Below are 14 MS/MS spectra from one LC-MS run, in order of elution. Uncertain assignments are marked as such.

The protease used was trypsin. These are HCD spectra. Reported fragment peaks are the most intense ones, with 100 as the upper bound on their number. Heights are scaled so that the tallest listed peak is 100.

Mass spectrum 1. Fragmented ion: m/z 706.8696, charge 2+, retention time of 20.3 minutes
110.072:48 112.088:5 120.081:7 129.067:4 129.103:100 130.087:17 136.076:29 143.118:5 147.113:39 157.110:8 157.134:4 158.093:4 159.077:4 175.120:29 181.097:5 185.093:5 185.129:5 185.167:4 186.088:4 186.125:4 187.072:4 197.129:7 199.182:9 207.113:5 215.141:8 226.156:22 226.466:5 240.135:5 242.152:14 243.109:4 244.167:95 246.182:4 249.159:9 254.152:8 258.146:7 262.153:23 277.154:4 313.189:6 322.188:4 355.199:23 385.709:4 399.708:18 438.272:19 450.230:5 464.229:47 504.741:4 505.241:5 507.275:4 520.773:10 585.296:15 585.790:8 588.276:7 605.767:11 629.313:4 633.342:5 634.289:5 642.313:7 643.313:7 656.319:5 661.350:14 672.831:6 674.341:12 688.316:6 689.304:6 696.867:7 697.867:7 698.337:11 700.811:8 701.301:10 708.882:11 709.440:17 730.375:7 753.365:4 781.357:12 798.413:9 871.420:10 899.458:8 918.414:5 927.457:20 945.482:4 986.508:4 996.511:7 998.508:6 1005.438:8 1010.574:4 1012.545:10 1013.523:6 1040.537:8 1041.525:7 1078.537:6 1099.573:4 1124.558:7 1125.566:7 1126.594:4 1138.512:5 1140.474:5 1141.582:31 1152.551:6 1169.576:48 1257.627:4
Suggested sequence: RPYPFHEIEPK
Chance of being right: 99%
Fragment annotation:
110.072,immonium H
112.088,immonium R-NH3
120.081,immonium F
129.103,y1-H2O
130.087,y1-NH3
136.076,immonium Y
147.113,y1
226.156,y2-H2O
244.167,y2
355.199,y3-H2O
399.708,b6++
450.230,y7++
464.229,b7++
520.773,b8++
585.296,b9++
661.350,b5
697.867,precursor-H2O++
753.365,int(PFHEIE)
798.413,b6
899.458,y7
927.457,b7
996.511,y8
1012.545,a8
1040.537,b8
1141.582,y9-H2O
1152.551,b9-NH3
1169.576,b9

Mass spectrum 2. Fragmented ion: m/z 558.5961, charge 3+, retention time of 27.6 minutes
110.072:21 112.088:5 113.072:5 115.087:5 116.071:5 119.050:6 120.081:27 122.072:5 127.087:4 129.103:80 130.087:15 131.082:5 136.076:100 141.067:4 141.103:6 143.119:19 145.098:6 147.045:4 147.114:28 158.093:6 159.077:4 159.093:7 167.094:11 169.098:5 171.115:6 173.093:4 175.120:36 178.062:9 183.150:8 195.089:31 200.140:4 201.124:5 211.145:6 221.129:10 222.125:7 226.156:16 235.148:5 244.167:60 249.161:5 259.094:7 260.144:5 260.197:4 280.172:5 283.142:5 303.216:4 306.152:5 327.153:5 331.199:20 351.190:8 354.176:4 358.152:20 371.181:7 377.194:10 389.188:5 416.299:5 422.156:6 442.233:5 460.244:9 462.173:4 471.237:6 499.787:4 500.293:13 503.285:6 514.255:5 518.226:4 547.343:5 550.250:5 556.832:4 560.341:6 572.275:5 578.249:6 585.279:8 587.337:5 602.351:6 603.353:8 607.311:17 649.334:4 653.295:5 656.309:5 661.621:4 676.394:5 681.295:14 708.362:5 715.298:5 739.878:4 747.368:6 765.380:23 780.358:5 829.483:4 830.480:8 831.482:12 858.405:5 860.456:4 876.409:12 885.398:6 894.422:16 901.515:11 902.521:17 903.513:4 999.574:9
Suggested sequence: MKEEYVEGTFESPK
Chance of being right: 99%
Fragment annotation:
120.081,immonium F
129.103,y1-H2O
130.087,y1-NH3
136.076,immonium Y
147.114,y1
226.156,y2-H2O
244.167,y2
260.144,b2
331.199,y3
371.181,b3-H2O
389.188,b3
422.156,int(EEY)
442.233,y4-H2O
460.244,y4
518.226,b4
550.250,int(KEEY)
607.311,y5
653.295,a5
681.295,b5
708.362,y6
747.368,y7-H2O
765.380,y7
780.358,b6
876.409,y8-H2O
894.422,y8

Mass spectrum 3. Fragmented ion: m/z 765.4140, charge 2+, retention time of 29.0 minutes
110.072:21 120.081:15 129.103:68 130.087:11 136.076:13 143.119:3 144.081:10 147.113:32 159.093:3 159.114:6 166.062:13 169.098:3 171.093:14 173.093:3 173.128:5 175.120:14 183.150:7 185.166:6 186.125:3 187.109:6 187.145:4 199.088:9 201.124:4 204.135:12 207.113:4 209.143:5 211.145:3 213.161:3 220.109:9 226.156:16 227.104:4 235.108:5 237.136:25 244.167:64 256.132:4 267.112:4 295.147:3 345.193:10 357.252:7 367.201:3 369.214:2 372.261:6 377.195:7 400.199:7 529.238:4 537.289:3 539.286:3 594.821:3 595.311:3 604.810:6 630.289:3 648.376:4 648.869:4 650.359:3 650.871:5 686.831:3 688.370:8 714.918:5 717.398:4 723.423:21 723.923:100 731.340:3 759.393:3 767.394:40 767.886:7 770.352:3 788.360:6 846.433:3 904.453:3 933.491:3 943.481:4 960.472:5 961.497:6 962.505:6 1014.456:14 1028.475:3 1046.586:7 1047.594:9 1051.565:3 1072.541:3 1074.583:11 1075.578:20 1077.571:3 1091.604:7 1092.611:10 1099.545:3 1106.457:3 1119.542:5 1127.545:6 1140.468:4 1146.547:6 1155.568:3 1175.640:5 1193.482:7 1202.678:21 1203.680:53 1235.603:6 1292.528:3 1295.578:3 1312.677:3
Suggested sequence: VLEHETYTVTPIK
Chance of being right: 80%
Lower-ranked matches: VLEHETYTVTIPK (10%)
These differ by one swap of neighbours.
Fragment annotation, taking the likeliest candidate:
110.072,immonium H
129.103,y1-H2O
130.087,y1-NH3
136.076,immonium Y
147.113,y1
185.166,a2
213.161,b2
357.252,y3
594.821,y10++
1051.565,y9
1072.541,b9
1155.568,b10-H2O

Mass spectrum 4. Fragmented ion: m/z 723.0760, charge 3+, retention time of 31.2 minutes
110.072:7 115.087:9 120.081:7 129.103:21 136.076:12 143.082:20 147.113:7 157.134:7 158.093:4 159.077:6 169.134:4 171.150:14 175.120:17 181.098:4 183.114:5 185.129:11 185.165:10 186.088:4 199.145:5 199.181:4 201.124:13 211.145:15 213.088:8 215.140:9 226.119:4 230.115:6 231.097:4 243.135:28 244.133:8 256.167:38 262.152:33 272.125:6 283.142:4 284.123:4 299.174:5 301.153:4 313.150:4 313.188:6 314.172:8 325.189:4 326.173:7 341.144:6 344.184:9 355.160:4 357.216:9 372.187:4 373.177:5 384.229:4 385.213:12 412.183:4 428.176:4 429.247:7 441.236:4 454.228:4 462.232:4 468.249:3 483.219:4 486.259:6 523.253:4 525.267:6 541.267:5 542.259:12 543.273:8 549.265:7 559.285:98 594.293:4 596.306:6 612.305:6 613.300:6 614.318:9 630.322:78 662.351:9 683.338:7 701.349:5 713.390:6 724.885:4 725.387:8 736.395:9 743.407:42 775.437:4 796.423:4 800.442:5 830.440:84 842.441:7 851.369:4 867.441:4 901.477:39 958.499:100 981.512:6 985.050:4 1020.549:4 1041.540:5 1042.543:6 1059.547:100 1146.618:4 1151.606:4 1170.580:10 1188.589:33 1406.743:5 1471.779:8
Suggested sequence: VVNALAKPIDGKGEIIASESR
Chance of being right: 90%
Fragment annotation:
158.093,y1-NH3
171.150,a2
175.120,y1
199.145,b2
262.152,y2
313.188,b3
384.229,b4
549.265,y5
662.351,y6
736.395,y14++
775.437,y7
800.442,y15++
985.050,y19++
1146.618,y11
1471.779,y14

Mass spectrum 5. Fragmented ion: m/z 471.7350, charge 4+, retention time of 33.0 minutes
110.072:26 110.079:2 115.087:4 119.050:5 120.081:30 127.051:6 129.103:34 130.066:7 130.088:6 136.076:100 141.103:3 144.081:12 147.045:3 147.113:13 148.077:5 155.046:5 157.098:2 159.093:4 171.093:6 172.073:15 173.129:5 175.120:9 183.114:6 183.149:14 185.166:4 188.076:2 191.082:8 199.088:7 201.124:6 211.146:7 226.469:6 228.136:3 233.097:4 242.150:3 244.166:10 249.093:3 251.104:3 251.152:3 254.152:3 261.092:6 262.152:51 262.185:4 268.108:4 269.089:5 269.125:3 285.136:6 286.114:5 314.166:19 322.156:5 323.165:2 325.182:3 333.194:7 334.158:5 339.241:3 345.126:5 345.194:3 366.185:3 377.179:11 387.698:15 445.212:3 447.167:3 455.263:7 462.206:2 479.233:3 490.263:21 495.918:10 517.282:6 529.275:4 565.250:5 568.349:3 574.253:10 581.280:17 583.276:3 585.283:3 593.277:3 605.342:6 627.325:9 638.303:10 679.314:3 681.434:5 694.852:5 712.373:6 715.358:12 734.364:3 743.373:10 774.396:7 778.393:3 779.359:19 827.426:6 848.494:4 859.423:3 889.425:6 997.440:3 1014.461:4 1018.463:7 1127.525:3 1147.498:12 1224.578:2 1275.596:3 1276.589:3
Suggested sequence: INGNPLKEEDFHLDSR
Chance of being right: 99%
Fragment annotation:
110.072,immonium H
120.081,immonium F
175.120,y1
228.136,b2
262.152,y2
269.125,int(GNP)
286.114,int(NGN)
314.166,y5++
339.241,int(PLK)
377.179,y3
387.698,y6++
445.212,y7++
479.233,b5-NH3
490.263,y4
495.918,y12+++
565.250,y9-H2O++
574.253,y9++
627.325,y5
638.303,y10++
694.852,y11++
734.364,y12-H2O++
743.373,y12++
774.396,y6
889.425,y7
1018.463,y8
1147.498,y9
1275.596,y10
1276.589,y10 isotope

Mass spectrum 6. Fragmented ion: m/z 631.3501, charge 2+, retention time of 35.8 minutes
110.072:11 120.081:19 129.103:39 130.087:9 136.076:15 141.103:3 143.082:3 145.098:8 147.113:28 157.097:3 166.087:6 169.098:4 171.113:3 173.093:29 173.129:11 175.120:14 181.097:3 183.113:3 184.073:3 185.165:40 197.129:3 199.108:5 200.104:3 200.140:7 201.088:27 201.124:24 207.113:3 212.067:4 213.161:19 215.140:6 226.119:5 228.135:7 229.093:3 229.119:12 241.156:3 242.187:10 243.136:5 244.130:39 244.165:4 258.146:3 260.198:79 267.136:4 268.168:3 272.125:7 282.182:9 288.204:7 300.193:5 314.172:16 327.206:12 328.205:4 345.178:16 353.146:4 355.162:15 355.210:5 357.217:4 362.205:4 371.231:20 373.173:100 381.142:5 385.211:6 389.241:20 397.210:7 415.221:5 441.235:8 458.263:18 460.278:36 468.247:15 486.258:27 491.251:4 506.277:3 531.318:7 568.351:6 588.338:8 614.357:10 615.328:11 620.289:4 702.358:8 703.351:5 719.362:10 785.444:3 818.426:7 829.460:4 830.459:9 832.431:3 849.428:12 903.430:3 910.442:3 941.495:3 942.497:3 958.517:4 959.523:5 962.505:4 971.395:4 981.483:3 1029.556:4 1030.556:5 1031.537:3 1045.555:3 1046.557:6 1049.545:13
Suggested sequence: VLSLFSPYHAK
Chance of being right: 99%
Fragment annotation:
110.072,immonium H
120.081,immonium F
129.103,y1-H2O
130.087,y1-NH3
136.076,immonium Y
147.113,y1
185.165,a2
200.140,y2-H2O
201.124,y2-NH3
213.161,b2
282.182,b3-H2O
300.193,b3
355.210,y3
615.328,y5
702.358,y6
849.428,y7
962.505,y8
1031.537,y9-H2O
1049.545,y9

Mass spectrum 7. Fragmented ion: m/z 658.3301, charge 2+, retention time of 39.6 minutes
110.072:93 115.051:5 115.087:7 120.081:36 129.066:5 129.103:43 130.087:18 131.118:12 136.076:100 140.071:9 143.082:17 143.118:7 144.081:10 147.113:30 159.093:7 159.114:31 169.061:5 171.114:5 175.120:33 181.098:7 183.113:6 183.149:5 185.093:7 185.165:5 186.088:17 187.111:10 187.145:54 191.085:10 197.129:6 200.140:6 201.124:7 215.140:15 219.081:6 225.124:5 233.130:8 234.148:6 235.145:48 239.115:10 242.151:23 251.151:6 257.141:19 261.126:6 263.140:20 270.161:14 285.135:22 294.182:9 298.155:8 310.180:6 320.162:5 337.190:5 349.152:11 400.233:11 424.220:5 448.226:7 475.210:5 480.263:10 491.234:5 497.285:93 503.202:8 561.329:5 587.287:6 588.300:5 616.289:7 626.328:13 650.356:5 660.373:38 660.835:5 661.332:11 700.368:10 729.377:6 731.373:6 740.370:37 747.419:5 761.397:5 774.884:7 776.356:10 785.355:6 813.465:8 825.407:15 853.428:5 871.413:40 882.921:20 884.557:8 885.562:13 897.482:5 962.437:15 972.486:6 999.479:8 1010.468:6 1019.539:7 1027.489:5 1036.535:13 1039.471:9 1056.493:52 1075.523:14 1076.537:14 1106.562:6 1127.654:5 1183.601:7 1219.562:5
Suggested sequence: SMFHILYNYK
Chance of being right: 99%
Fragment annotation:
110.072,immonium H
120.081,immonium F
129.103,y1-H2O
130.087,y1-NH3
136.076,immonium Y
147.113,y1
191.085,a2
219.081,b2
310.180,y2
424.220,y3
503.202,b4
587.287,y4
588.300,a5
616.289,b5
700.368,y5
729.377,b6
813.465,y6

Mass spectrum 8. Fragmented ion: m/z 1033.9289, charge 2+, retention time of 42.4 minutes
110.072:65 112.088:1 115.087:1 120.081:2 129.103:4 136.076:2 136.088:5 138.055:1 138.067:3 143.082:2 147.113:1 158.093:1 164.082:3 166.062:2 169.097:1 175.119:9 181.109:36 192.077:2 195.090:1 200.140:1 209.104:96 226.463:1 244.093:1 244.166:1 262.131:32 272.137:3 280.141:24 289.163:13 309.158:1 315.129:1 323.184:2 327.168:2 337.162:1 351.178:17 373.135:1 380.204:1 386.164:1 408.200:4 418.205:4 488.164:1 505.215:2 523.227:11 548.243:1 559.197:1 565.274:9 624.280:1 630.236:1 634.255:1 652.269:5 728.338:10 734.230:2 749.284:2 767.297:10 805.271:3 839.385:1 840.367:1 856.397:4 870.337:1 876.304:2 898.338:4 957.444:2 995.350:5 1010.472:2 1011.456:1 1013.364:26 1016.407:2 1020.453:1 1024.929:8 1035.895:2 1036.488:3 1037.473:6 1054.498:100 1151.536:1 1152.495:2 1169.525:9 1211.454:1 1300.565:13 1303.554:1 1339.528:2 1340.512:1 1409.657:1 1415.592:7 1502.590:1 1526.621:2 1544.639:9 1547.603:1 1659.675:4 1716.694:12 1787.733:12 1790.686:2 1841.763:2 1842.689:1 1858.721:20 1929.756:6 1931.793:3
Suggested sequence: HAAAGDEDMDPTQYFENR
Chance of being right: 99%
Fragment annotation:
110.072,immonium H
112.088,immonium R-NH3
115.087,int(AA-CO)
120.081,immonium F
136.076,immonium Y
143.082,int(AA)
158.093,y1-NH3
175.119,y1
181.109,a2
209.104,b2
244.093,int(EN)
262.131,b3-H2O
272.137,y2-NH3
280.141,b3
289.163,y2
309.158,int(PTQ-H2O)
315.129,int(AAGD)
323.184,a4
327.168,int(PTQ)
351.178,b4
373.135,int(AGDE)
380.204,a5
408.200,b5
418.205,y3
505.215,b6-H2O
523.227,b6
548.243,y4-NH3
565.274,y4
634.255,b7-H2O
652.269,b7
728.338,y5
749.284,b8-H2O
767.297,b8
856.397,y6
870.337,a9
898.338,b9
957.444,y7
995.350,b10-H2O
1013.364,b10
1024.929,precursor-H2O++
1036.488,y8-H2O
1037.473,y8-NH3
1054.498,y8
1152.495,y9-NH3
1169.525,y9
1300.565,y10
1339.528,b13
1415.592,y11
1502.590,b14
1526.621,y12-H2O
1544.639,y12
1659.675,y13
1716.694,y14
1787.733,y15

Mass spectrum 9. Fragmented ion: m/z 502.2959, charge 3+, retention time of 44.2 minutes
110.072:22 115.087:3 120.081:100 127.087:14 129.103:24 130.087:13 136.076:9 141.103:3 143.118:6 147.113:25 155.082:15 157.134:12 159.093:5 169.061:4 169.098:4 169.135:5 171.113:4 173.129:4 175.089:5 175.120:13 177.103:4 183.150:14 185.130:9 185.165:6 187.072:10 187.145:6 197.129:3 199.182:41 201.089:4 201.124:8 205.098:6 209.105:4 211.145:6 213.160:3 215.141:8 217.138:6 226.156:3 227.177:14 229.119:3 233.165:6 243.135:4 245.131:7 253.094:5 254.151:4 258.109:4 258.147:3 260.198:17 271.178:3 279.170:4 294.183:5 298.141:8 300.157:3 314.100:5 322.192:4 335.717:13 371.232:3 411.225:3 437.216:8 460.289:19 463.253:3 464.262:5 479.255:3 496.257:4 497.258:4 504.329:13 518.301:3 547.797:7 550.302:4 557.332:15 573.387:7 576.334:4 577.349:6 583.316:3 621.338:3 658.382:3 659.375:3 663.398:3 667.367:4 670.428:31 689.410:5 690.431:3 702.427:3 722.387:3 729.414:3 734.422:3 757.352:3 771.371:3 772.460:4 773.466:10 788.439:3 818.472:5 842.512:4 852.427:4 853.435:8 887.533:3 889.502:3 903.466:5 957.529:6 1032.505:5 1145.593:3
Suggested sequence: LLLAHDLATPAELK
Chance of being right: 99%
Fragment annotation:
110.072,immonium H
129.103,y1-H2O
130.087,y1-NH3
147.113,y1
199.182,a2
227.177,b2
260.198,y2
279.170,y5++
298.141,int(PAE)
300.157,int(DLA)
371.232,y3-H2O
411.225,int(PAEL)
437.216,int(LAHD)
547.797,y10++
557.332,y5
583.316,y11++
658.382,y6
729.414,y7
957.529,y9

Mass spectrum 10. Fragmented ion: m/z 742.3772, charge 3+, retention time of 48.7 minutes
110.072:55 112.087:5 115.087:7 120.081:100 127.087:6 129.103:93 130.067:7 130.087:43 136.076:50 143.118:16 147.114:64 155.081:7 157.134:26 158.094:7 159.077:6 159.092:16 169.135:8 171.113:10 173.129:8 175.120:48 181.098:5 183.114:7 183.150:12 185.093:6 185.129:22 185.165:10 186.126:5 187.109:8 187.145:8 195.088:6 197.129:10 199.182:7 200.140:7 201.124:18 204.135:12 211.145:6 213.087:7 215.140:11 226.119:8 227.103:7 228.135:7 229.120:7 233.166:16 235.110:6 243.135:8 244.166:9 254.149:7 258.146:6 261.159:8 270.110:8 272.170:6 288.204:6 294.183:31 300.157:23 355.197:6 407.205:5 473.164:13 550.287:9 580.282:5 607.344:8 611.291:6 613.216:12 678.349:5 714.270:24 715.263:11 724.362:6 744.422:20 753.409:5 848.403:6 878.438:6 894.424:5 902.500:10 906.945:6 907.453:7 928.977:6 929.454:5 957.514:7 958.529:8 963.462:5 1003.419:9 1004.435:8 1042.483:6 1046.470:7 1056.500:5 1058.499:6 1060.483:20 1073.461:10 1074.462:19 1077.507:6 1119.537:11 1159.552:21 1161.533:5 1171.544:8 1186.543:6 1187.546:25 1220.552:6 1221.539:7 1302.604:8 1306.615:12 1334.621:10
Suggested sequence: IADLGPDIKLEPDEEEGTVGK
Chance of being right: 99%
Fragment annotation:
129.103,y1-H2O
130.087,y1-NH3
147.114,y1
157.134,a2
185.129,b2
186.126,y2-H2O
187.109,y2-NH3
204.135,y2
300.157,b3
848.403,y8
878.438,y16++
906.945,y17++
907.453,y17++ isotope
1042.483,y10-H2O
1060.483,y10
1302.604,y12

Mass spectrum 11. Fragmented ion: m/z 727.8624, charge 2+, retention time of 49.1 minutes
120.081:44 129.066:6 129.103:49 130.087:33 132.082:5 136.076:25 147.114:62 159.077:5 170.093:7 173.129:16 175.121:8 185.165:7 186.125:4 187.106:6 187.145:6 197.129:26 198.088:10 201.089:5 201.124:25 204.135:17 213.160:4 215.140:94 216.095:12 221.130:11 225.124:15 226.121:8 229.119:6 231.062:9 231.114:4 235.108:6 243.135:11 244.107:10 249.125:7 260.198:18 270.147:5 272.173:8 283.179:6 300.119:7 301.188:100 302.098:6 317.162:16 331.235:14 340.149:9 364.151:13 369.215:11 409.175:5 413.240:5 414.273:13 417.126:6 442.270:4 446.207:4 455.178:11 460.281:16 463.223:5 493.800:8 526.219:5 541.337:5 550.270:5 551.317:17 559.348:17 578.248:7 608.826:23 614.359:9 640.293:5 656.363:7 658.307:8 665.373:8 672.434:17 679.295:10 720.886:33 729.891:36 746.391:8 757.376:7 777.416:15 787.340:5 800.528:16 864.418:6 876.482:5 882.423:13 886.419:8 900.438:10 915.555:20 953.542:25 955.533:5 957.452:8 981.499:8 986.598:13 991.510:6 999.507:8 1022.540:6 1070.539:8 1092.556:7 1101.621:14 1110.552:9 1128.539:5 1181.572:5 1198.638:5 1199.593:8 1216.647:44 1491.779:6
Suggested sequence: GGTFTDVYAEIPGK
Chance of being right: 99%
Fragment annotation:
120.081,immonium F
129.103,y1-H2O
130.087,y1-NH3
136.076,immonium Y
147.114,y1
186.125,y2-H2O
187.106,y2-NH3
198.088,b3-H2O
204.135,y2
216.095,b3
283.179,y3-H2O
301.188,y3
364.151,int(FTD)
414.273,y4
446.207,b5-H2O
463.223,int(FTDV)
614.359,y6
777.416,y7
876.482,y8
991.510,y9
1092.556,y10

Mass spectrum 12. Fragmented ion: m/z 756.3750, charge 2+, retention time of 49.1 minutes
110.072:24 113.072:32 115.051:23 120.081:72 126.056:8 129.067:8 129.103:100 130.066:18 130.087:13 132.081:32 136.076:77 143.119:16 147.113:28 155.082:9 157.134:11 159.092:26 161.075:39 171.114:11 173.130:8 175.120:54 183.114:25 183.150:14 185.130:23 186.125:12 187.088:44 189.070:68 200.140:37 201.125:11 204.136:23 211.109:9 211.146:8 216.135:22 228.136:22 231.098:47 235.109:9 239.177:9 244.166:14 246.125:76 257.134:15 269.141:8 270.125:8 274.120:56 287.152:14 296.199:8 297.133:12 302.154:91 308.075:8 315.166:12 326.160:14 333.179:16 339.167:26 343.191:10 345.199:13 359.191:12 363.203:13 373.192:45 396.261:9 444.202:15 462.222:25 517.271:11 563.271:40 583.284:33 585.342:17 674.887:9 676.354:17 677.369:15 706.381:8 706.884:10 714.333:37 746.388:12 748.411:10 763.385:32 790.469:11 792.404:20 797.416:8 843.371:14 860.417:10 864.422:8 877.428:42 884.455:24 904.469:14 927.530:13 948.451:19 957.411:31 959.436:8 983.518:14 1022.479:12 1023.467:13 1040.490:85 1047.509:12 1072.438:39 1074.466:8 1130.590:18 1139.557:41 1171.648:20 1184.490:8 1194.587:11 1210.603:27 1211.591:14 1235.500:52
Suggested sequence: GMLAVYNSLTEEGK
Chance of being right: 99%
Fragment annotation:
129.103,y1-H2O
130.087,y1-NH3
136.076,immonium Y
147.113,y1
161.075,a2
186.125,y2-H2O
189.070,b2
204.136,y2
302.154,b3
315.166,y3-H2O
333.179,y3
345.199,a4
373.192,b4
462.222,y4
563.271,y5
676.354,y6
763.385,y7
877.428,y8
1022.479,y9-H2O
1023.467,y9-NH3
1040.490,y9
1139.557,y10
1210.603,y11

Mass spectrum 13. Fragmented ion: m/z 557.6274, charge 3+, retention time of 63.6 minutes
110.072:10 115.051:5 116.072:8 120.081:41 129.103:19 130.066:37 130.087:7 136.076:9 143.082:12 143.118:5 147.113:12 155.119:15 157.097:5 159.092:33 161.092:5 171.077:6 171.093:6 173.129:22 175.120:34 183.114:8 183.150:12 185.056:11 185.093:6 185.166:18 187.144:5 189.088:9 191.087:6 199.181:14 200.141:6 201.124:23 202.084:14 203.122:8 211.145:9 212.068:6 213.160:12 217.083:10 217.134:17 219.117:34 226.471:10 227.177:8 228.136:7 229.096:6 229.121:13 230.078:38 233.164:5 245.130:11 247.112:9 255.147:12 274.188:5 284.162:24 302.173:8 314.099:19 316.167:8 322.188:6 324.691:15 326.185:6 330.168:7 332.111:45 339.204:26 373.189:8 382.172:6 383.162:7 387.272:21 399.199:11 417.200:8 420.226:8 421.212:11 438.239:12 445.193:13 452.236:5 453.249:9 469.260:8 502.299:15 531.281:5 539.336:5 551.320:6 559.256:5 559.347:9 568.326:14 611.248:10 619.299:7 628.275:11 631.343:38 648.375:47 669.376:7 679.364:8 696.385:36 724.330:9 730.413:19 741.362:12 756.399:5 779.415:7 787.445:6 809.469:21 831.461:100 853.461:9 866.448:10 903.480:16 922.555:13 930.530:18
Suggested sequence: DNLGGGNLVTVEDIVR
Chance of being right: 99%
Fragment annotation:
175.120,y1
202.084,a2
212.068,b2-H2O
228.136,int(LGG)
229.096,int(GGN)
230.078,b2
274.188,y2
330.168,int(TVE)
382.172,b4-H2O
383.162,b4-NH3
387.272,y3
445.193,int(TVED)
502.299,y4
611.248,b7-NH3
628.275,b7
631.343,y5
724.330,b8-NH3
730.413,y6
741.362,b8
831.461,y7
930.530,y8

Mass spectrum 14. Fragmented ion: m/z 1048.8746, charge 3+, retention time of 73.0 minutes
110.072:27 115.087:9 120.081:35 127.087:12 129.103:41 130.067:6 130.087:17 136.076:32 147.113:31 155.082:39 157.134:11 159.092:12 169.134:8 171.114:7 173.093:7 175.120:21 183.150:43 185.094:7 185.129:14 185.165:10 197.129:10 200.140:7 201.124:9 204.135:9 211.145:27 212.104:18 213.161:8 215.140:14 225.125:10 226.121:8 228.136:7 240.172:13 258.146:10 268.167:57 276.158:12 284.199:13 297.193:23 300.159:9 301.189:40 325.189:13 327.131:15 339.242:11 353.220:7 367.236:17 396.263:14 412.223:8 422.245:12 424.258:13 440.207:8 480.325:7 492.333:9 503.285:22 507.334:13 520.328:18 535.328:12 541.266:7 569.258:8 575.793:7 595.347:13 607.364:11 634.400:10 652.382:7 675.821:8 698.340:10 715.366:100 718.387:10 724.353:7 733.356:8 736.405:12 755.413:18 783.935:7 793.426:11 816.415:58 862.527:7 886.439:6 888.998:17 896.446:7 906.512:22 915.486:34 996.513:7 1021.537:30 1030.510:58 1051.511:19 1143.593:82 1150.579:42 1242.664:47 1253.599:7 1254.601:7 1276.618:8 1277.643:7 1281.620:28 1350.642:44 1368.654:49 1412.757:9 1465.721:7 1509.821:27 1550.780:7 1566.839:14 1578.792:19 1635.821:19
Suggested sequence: ALVVHSEGLDEMSPLGPGLVLDVTPDNIEK
Chance of being right: 99%
Fragment annotation:
110.072,immonium H
127.087,int(GP-CO)
129.103,y1-H2O
130.067,y2-NH3++
130.087,y1-NH3
147.113,y1
155.082,int(GP)
157.134,a2
171.114,int(GL)
183.150,int(PL-CO)
185.094,int(SP)
185.129,b2
185.165,int(LV-CO)
200.140,int(NI-CO)
201.124,int(VT)
211.145,int(PL)
212.104,int(GPG)
213.161,int(LV)
228.136,int(NI)
258.146,y2-H2O
268.167,int(PLG)
276.158,y2
284.199,b3
300.159,int(EGL)
325.189,int(LGPG)
327.131,int(PDN)
367.236,int(PGLV)
422.245,int(PLGPG)
492.333,a5
503.285,y4
520.328,b5
535.328,int(PLGPGL)
569.258,int(PDNIE)
575.793,b11++
595.347,int(PGLVLD)
607.364,b6
675.821,b13-H2O++
698.340,y6-NH3
715.366,y6
718.387,b7-H2O
724.353,b14-H2O++
733.356,b14++
736.405,b7
755.413,y14++
783.935,y15++
793.426,b8
816.415,y7
886.439,b18-H2O++
888.998,y17++
906.512,b9
915.486,y8
1021.537,b10
1030.510,y9
1143.593,y10
1150.579,b11
1242.664,y11
1281.620,b12
1350.642,b13-H2O
1368.654,b13
1412.757,y13
1465.721,b14
1509.821,y14
1566.839,y15
1578.792,b15
1635.821,b16